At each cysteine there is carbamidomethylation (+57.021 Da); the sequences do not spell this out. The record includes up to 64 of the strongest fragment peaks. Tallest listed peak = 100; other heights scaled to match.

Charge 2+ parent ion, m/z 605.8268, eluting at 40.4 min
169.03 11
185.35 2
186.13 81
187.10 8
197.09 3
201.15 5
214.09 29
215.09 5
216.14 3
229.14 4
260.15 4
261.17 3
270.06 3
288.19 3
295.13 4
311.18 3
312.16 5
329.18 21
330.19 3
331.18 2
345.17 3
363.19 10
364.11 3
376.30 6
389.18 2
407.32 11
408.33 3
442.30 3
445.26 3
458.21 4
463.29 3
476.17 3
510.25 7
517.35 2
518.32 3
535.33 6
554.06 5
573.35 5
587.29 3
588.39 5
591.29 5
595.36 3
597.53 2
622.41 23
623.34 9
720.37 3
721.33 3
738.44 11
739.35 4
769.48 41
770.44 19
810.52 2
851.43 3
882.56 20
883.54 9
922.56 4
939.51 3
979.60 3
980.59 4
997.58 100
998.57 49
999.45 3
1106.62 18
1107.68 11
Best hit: NVDIFSQFIK
Conf.: 0.99
PTMs: none; Molecular formula: C57H87N13O16; Monoisotopic mass: 1209.6394 Da; Precursor error: -0.3 ppm; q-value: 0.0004; Measured neutral mass: 1209.639 Da; Order taken from the database: N1-V2, I9-K10
What each peak is:
186.13 → a2
197.09 → b2-NH3
214.09 → b2
260.15 → y2
311.18 → b3-H2O
312.16 → b3-NH3
329.18 → b3
407.32 → y3
408.33 → y3+i
442.30 → b4
517.35 → y4-H2O
518.32 → y4-NH3
535.33 → y4
622.41 → y5
623.34 → y5+i
769.48 → y6
770.44 → y6+i
882.56 → y7
883.54 → y7+i
979.60 → y8-H2O
980.59 → y8-NH3
997.58 → y8
998.57 → y8+i

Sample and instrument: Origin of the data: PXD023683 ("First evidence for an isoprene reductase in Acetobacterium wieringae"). Conditions of this sample: organism: enrichment culture (Acetobacterium wieringae and Comamonas sp.); material: cells; medium: H2/bicarbonate minimal medium; treatment: isoprene; time: 10 days. The digest was prepared with trypsin. MS instrument: Orbitrap Fusion Lumos | fragmentation: HCD. Fragment masses are of low resolution, good to about 0.5 m/z.